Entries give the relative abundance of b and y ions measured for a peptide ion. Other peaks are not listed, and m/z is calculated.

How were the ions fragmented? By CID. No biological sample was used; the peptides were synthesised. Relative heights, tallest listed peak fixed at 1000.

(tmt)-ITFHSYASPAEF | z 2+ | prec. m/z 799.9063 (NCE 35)
295.129 | 20 "y2"; 343.254 | 10 "b1"; 444.302 | 10 "b2"
463.219 | 220 "y4"; 489.766 | 20 "b6^2"; 525.284 | 80 "b7^2"
550.251 | 110 "y5"; 568.801 | 70 "b8^2"; 591.370 | 30 "b3"
617.327 | 20 "b9^2"; 621.288 | 20 "y6"; 628.783 | 10 "y11^2"
652.845 | 240 "b10^2"; 717.367 | 1000 "b11^2"; 728.429 | 90 "b4"
784.351 | 30 "y7"; 815.461 | 60 "b5"; 871.383 | 20 "y8"
978.525 | 90 "b6"; 1049.562 | 190 "b7"; 1136.594 | 330 "b8"

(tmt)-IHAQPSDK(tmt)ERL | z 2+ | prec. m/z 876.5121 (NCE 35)
288.203 | 40 "y2"; 343.254 | 200 "b1"; 417.246 | 10 "y3"
480.313 | 280 "b2"; 537.311 | 10 "y7^2"; 551.350 | 260 "b3"
601.341 | 40 "y8^2"; 636.859 | 70 "y9^2"; 668.393 | 20 "b8^2"
679.409 | 560 "b4"; 705.389 | 480 "y10^2"; 732.914 | 50 "b9^2"
774.503 | 1000 "y4"; 776.462 | 40 "b5"; 810.965 | 540 "b10^2"
863.494 | 10 "b6"; 889.530 | 40 "y5"; 976.562 | 20 "y6"
978.521 | 740 "b7"; 1073.615 | 760 "y7"; 1201.674 | 110 "y8"
1272.711 | 270 "y9"; 1335.779 | 10 "b8"; 1409.770 | 420 "y10"
1464.821 | 70 "b9"

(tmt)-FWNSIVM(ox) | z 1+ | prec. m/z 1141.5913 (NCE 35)
377.239 | 30 "b1"; 563.318 | 50 "b2"; 677.361 | 110 "b3"
764.393 | 190 "b4"; 765.360 | 30 "y6"; 877.477 | 610 "b5"
976.545 | 1000 "b6"

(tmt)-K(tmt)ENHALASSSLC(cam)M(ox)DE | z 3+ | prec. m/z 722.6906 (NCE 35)
263.087 | 83 "y2"; 358.739 | 56 "b2^2"; 410.123 | 167 "y3"
415.760 | 28 "b3^2"; 484.290 | 111 "b4^2"; 519.808 | 250 "b5^2"
570.153 | 389 "y4"; 576.351 | 361 "b6^2"; 587.428 | 139 "b1"
611.869 | 417 "b7^2"; 655.385 | 278 "b8^2"; 668.779 | 28 "y12^2"
683.237 | 167 "y5"; 698.901 | 167 "b9^2"; 716.471 | 139 "b2"
742.417 | 333 "b10^2"; 770.270 | 56 "y6"; 790.322 | 666 "y14^2"
798.959 | 1000 "b11^2"; 857.302 | 83 "y7"; 878.974 | 694 "b12^2"
944.334 | 139 "y8"; 952.492 | 333 "b13^2"; 967.573 | 28 "b4"
1010.006 | 56 "b14^2"; 1015.371 | 56 "y9"; 1128.455 | 28 "y10"

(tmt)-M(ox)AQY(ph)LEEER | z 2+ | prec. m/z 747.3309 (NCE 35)
304.162 | 400 "y2"; 377.206 | 120 "b1"; 433.204 | 200 "y3"
448.243 | 50 "b2"; 562.247 | 40 "y4"; 576.301 | 40 "b3"
675.331 | 1000 "y5"; 819.331 | 70 "b4"; 918.360 | 80 "y6"
932.415 | 90 "b5"; 1046.419 | 50 "y7"; 1061.458 | 200 "b6"
1117.456 | 330 "y8"; 1190.500 | 360 "b7"; 1319.543 | 200 "b8"

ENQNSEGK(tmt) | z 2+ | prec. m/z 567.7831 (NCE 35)
244.093 | 10 "b2"; 372.151 | 20 "b3"; 376.276 | 170 "y1"
433.297 | 1000 "y2"; 446.240 | 150 "y6^2"; 486.194 | 60 "b4"
503.262 | 30 "y7^2"; 562.340 | 250 "y3"; 649.372 | 300 "y4"
702.269 | 80 "b6"; 759.290 | 20 "b7"; 763.415 | 170 "y5"
891.473 | 20 "y6"